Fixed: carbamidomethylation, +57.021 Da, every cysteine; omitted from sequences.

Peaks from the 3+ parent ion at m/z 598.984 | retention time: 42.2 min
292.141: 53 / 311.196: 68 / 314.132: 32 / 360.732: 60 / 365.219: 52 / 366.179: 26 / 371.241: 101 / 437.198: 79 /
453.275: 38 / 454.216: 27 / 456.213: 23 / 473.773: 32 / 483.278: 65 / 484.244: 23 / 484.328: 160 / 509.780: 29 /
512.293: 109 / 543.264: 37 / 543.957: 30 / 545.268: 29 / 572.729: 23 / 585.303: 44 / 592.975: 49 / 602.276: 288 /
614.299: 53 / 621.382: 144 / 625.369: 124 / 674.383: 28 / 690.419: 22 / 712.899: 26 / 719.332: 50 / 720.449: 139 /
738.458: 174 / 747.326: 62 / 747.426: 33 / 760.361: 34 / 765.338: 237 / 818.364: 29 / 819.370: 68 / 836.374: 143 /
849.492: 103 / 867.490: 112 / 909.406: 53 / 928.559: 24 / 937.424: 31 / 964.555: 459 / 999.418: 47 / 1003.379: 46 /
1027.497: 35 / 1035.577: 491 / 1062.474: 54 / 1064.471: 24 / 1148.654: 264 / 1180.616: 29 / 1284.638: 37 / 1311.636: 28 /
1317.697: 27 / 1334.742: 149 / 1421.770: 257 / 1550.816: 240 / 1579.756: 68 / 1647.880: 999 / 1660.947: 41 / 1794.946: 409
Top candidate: FPESWLWEVHLVPR 0.99
Modifications: none | Chemical formula: C88H123N21O20 | Theoretical neutral mass: 1793.9253 Da | Explained intensity: 55% | From protein: Complement C5 (C5, P01031) | Residues the ladder does not order: V12-R14
Annotation: 311.196 = y5 2+ | 360.732 = y6 2+ | 366.179 = EVH internal | 371.241 = y3 | 484.328 = y4 | 509.780 = y8-NH3 2+ | 592.975 = prec-H2O 3+ | 621.382 = y5 | 720.449 = y6 | 760.361 = b6 | 849.492 = y7 | 1035.577 = y8 | 1148.654 = y9 | 1311.636 = b10 | 1317.697 = y10-NH3 | 1334.742 = y10 | 1421.770 = y11 | 1550.816 = y12 | 1647.880 = y13 | 1794.946 = prec

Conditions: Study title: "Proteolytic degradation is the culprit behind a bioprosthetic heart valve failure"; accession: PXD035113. The sample analysed here came from Homo sapiens. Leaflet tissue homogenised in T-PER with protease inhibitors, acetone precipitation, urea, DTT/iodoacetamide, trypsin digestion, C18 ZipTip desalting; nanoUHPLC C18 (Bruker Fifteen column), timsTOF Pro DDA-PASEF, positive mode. Proteolysis was carried out with trypsin.